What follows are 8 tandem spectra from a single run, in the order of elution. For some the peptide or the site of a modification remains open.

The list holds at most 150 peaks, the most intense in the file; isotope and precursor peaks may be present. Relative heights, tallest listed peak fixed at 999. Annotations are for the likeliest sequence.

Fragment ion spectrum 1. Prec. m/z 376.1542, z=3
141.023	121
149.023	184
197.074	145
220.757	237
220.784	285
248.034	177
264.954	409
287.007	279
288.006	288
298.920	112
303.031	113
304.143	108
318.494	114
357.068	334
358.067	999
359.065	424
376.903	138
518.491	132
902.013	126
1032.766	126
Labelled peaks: no assignments
Hits: no peptide assigned

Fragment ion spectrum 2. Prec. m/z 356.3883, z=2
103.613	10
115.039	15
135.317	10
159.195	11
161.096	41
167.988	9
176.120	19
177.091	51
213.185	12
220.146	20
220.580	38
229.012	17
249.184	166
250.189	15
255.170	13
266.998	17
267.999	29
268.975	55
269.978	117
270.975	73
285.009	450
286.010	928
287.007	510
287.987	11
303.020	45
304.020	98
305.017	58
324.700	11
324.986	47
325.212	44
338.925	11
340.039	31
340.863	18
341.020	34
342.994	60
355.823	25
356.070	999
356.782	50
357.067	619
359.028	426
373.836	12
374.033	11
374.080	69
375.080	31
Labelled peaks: no assignments
Hits: unknown

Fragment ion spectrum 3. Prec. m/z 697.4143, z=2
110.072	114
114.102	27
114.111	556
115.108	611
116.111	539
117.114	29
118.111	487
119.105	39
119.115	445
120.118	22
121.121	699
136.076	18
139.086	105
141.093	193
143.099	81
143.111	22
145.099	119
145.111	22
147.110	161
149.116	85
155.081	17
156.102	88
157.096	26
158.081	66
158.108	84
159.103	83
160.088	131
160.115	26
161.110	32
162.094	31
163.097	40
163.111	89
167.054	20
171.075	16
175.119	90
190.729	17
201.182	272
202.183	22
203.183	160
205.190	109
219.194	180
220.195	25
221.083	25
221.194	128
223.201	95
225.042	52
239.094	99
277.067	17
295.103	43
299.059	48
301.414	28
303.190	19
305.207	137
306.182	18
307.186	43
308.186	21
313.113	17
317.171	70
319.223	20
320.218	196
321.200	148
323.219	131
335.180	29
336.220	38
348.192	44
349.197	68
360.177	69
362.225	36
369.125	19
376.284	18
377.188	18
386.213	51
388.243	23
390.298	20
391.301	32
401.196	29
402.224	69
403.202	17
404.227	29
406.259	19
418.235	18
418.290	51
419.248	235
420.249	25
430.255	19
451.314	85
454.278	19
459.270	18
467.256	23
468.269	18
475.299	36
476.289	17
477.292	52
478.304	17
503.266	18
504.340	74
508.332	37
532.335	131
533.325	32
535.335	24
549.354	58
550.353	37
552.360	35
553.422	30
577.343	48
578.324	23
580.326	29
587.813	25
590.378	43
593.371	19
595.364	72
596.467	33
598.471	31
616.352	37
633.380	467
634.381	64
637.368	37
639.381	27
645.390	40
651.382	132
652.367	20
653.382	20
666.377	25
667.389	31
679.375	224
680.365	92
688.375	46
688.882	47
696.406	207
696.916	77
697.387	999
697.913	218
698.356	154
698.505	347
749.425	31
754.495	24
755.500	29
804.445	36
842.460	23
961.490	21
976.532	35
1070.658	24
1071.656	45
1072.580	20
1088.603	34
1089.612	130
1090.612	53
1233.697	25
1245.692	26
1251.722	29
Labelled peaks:
ion	m/z
y1 +K[iTRAQ8plex]	451.314
y2 +T	552.360
y3 +D	667.389
y4 +H	804.445
y5^2 +L	459.270
b1 +[iTRAQ8plex]-T	406.259
b2 +A	477.292
b3 +L	590.378
b5 +HD	842.460
y2-NH3	535.335
immonium H	110.072
reporter	114.102
reporter	114.111
reporter	115.108
reporter	116.111
reporter	117.114
reporter	118.111
reporter	119.105
reporter	119.115
reporter	120.118
reporter	121.121
Hits:
1. [iTRAQ8plex]-TALHDTK[iTRAQ8plex]: 65%

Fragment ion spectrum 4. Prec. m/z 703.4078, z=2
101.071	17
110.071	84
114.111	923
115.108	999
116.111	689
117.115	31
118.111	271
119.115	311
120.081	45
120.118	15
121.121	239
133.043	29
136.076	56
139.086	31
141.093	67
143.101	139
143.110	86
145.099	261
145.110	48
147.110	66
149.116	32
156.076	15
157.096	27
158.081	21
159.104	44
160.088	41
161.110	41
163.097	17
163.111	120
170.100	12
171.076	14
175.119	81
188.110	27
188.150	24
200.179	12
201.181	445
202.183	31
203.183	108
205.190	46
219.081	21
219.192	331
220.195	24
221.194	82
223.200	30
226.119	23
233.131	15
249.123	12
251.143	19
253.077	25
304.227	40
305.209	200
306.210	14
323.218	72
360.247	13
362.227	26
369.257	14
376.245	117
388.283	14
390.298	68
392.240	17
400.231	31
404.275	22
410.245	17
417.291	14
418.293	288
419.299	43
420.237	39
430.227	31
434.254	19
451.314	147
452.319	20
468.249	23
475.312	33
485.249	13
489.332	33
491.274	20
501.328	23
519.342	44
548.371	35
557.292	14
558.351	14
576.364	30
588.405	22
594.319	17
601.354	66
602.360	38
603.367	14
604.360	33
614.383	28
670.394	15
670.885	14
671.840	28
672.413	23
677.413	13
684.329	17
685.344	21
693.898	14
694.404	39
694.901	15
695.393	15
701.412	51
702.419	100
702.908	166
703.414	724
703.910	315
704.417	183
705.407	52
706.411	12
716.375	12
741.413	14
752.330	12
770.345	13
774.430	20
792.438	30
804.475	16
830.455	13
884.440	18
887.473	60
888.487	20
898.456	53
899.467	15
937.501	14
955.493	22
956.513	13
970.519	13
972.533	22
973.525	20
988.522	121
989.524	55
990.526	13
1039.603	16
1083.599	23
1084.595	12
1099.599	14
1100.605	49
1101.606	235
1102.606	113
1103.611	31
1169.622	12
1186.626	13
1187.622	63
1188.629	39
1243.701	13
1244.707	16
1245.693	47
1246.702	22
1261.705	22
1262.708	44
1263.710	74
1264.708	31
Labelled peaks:
ion	m/z
y1 +K[iTRAQ8plex]	451.314
y2 +Y	614.383
y3 +S	701.412
y4 +E	830.455
y5 +G	887.473
y6 +T	988.522
b1 +[iTRAQ8plex]-I	418.293
b2 +T	519.342
b3 +G	576.364
b4 +E	705.407
b5 +S	792.438
b6 +Y	955.493
y6-H2O	970.519
b2-H2O	501.328
b3-H2O	558.351
b5-H2O	774.430
a1	390.298
a3	548.371
a4	677.413
precursor-H2O^2	694.404
immonium Y	136.076
tag ion	305.209
reporter	114.111
reporter	115.108
reporter	116.111
reporter	117.115
reporter	118.111
reporter	119.115
reporter	120.118
reporter	121.121
tag ion+i	306.210
b1+i	419.299
y1+i	452.319
precursor-H2O^2+i	694.901
b4+i	706.411
y6+i	989.524
y6+2i	990.526
Hits:
1. [iTRAQ8plex]-ITGESYK[iTRAQ8plex]: 80%

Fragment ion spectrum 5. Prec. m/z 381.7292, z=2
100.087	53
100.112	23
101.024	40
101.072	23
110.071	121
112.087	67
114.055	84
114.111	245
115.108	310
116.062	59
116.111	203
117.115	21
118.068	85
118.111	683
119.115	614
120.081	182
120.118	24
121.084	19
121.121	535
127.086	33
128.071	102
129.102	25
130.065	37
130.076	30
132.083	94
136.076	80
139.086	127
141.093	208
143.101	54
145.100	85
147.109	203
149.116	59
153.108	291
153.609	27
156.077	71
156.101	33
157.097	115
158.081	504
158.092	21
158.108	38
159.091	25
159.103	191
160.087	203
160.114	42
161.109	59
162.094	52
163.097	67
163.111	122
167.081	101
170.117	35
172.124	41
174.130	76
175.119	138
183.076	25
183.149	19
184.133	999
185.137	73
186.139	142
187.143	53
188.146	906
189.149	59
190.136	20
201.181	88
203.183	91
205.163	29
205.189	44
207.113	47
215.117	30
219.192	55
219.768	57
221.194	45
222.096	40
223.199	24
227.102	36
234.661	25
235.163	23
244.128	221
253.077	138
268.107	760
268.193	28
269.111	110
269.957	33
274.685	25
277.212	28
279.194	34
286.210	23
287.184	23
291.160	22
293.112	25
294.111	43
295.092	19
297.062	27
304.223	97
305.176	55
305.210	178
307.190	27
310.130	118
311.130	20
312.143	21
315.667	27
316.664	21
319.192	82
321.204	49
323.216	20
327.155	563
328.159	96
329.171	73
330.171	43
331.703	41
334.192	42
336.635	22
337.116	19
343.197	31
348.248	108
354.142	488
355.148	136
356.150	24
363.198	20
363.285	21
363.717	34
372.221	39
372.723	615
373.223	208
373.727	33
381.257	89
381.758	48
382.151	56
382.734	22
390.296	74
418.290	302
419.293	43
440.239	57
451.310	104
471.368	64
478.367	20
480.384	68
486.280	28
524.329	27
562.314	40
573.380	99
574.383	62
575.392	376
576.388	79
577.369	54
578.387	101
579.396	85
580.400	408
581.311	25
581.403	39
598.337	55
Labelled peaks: no assignments
Hits: unknown

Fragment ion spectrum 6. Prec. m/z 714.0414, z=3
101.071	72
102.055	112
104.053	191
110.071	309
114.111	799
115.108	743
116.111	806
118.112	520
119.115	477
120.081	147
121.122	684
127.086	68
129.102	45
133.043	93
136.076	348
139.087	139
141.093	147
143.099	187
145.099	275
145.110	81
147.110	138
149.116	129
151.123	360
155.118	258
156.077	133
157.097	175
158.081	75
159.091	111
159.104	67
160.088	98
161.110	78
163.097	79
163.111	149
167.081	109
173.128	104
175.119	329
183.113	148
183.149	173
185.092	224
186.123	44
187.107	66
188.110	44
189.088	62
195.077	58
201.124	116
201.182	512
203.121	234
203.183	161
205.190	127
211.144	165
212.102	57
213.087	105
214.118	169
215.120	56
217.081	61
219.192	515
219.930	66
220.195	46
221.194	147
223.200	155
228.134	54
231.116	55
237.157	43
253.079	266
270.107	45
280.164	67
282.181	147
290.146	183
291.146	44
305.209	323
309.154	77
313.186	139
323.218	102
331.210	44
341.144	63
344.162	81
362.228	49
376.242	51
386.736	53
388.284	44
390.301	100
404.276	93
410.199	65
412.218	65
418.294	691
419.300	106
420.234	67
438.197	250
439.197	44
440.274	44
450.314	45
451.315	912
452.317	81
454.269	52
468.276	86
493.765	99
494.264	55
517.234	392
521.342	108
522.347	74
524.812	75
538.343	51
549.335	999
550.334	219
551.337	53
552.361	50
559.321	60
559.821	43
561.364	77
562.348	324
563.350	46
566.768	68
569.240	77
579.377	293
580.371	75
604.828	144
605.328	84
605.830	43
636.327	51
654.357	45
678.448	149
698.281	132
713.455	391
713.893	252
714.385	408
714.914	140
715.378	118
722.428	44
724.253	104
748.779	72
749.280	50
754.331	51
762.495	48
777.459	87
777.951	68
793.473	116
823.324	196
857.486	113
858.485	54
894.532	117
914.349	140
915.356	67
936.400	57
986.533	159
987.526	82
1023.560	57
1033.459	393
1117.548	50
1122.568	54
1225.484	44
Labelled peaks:
ion	m/z
y1 +K[iTRAQ8plex]	451.315
y2 +Q	579.377
y3 +V	678.448
y4 +D	793.473
y5 +T	894.532
y6 +E	1023.560
b1 +[iTRAQ8plex]-I	418.294
b2 +M	549.335
b5 +PPN	857.486
b6 +E	986.533
b7 +M	1117.548
y2-H2O	561.364
y2-NH3	562.348
y3-NH3^2	331.210
a1	390.301
a2	521.342
int(PPN)	309.154
int(PNE)	341.144
int(PPNE)	438.197
int(PPNEM)	569.240
int(PPNEME)	698.281
immonium Q	101.071
immonium E	102.055
immonium M	104.053
reporter	114.111
reporter	115.108
reporter	116.111
reporter	118.112
reporter	119.115
reporter	121.122
b1+i	419.300
int(PPNE)+i	439.197
y1+i	452.317
a2+i	522.347
b2+i	550.334
b2+2i	551.337
y2-NH3+i	563.350
b5+i	858.485
Hits:
1. [iTRAQ8plex]-IMPPNEMETDVQK[iTRAQ8plex]: 99%

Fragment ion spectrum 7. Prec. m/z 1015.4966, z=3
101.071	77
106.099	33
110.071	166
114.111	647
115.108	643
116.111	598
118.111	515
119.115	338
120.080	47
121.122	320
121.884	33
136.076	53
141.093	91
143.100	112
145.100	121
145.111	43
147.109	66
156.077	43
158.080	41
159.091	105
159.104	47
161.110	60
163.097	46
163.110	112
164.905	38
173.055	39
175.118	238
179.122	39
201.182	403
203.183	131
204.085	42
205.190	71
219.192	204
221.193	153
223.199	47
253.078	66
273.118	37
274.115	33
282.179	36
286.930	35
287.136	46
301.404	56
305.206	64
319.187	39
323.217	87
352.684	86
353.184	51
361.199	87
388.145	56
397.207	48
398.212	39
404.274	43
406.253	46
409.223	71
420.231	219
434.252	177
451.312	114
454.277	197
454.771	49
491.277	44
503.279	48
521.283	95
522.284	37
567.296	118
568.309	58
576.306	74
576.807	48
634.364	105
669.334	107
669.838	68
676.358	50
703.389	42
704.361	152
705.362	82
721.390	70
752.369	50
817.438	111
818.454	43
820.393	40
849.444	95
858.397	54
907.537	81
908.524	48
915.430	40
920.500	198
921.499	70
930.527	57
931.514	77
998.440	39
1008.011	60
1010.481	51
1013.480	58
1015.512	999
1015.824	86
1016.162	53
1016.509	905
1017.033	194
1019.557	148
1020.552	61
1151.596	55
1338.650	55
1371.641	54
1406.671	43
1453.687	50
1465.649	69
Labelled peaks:
ion	m/z
y1 +R	175.118
y2 +W	361.199
y4 +NK[iTRAQ8plex]	907.537
y4^2	454.277
y6 +ED	1151.596
y6^2	576.306
y8^2 +AD	669.334
y14^2	1013.480
b1 +[iTRAQ8plex]-E	434.252
b2 +S	521.283
b3 +L	634.364
b4 +S	721.390
b5 +Q	849.444
b6 +A	920.500
b7 +V	1019.557
b11	1406.671
y6-H2O^2	567.296
b2-H2O	503.279
b4-H2O	703.389
a1	406.253
int(SGQ)	273.118
int(SGQD)	388.145
immonium Q	101.071
immonium W	159.091
reporter	114.111
reporter	115.108
reporter	116.111
reporter	118.111
reporter	119.115
reporter	121.122
b2+i	522.284
y6^2+i	576.807
y8^2+i	669.838
b6+i	921.499
b7+i	1020.552
Hits:
1. [iTRAQ8plex]-ESLSQAVSGQDWDADEDNK[iTRAQ8plex]WR: 98%

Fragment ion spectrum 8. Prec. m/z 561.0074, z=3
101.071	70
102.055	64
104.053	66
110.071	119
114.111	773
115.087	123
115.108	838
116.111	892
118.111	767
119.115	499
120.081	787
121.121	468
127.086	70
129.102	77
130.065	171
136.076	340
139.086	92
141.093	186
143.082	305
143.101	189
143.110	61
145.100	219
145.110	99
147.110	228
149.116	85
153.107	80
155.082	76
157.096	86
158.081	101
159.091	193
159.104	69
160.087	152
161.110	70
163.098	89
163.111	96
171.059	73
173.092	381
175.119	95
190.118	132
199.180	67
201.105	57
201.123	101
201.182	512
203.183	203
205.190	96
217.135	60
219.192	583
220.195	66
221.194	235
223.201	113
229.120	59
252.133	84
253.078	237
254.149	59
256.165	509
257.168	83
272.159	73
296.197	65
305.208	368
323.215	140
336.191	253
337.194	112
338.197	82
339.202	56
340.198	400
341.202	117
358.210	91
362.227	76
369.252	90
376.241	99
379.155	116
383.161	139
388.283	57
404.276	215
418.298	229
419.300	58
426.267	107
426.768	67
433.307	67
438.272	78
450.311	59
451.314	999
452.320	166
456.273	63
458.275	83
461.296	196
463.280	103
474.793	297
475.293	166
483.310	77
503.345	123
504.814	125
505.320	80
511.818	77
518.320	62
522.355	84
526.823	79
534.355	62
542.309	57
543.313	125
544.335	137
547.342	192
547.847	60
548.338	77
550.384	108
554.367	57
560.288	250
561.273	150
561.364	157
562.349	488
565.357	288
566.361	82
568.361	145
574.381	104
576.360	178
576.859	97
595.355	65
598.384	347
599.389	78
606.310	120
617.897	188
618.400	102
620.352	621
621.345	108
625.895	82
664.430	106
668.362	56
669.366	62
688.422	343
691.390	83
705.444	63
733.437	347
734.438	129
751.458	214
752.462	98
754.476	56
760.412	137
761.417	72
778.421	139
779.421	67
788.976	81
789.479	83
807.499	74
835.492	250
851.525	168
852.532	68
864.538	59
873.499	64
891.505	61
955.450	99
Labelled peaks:
ion	m/z
y1 +K[iTRAQ8plex]	451.314
y2 +F	598.384
y4 +GV	754.476
y5 +P	851.525
y5^2	426.267
y6^2 +P	474.793
b1 +[iTRAQ8plex]-I	418.298
b3 +SD	620.352
b4 +L	733.437
y1-H2O	433.307
a4	705.444
reporter	114.111
reporter	115.108
reporter	116.111
reporter	118.111
reporter	119.115
reporter	121.121
b1+i	419.300
y5^2+i	426.768
y1+i	452.320
y6^2+i	475.293
y2+i	599.389
b4+i	734.438
y5+i	852.532
Hits:
1. [iTRAQ8plex]-ISDLPPGVFK[iTRAQ8plex]: 70%

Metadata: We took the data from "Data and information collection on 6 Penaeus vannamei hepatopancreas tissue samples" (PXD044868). The sample derives from Penaeus vannamei. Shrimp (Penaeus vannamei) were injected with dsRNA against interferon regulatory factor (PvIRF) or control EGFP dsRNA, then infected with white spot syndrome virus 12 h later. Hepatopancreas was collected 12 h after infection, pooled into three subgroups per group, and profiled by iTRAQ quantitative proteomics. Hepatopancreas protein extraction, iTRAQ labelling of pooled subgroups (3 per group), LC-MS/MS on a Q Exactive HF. Experimental condition: material: hepatopancreas; treatment: white spot syndrome virus infection; time: 12 h post infection. The digestion used trypsin. Instrument used: Q Exactive HF.